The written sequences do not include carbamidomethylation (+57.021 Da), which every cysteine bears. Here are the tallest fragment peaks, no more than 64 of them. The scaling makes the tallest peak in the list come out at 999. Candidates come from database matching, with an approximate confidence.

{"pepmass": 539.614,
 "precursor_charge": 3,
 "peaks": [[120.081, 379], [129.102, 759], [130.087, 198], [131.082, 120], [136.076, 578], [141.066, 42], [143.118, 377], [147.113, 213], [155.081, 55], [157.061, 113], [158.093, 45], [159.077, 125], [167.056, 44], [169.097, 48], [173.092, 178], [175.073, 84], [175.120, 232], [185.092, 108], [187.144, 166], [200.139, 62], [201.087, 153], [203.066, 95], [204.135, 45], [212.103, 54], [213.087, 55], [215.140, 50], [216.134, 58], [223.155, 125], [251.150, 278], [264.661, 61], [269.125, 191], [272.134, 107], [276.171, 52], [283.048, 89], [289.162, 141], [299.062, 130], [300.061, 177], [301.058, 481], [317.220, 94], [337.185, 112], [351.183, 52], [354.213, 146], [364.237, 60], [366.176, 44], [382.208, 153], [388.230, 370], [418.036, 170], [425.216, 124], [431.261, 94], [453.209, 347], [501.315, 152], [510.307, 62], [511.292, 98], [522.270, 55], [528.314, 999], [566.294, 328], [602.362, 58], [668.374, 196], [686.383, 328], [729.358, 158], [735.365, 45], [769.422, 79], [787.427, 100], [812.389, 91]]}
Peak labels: 147.11: y1 +K | 317.22: y3 +GI | 431.26: y4 +N | 216.13: y4^2 | 528.31: y5 +P | 264.66: y5^2 | 686.38: y7 +GT | 787.43: y8 +T | 203.07: b2 +SD | 453.21: b4 +IH | 566.29: b5 +L | 729.36: b6 +Y | 129.10: y1-H2O | 130.09: y1-NH3 | 511.29: y5-NH3 | 668.37: y7-H2O | 769.42: y8-H2O | 812.39: b7-H2O | 175.07: a2 | 425.22: a4 | 269.13: PNG internal | 364.24: IHL internal | 366.18: DIH internal | 382.21: PNGI internal | 136.08: imm(Y)
Peptide call: SDIHLYTTGTPNGIK
Probability correct: 99%
Modifications: none
Formula: C71H113N19O24
Calculated monoisotopic mass: 1615.8206 Da
Matched intensity: 51%
Backbone bonds with an ion: 10 of 14
Protein: Glutathione S-transferase GstA (BJF96_g10064, A0A2J8D5A3)
Location: 6-20
Stretches of unproven order: S1-D2, I3-H4, G9-T10, G13-I14

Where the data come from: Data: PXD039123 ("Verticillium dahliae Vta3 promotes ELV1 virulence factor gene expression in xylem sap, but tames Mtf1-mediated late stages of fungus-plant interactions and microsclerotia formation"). Derived from Verticillium dahliae JR2. Peptides were produced with trypsin as the protease. Instrument of acquisition: Q Exactive HF. Fragment m/z values are singly charged equivalents where a charge could be assigned, and as recorded otherwise.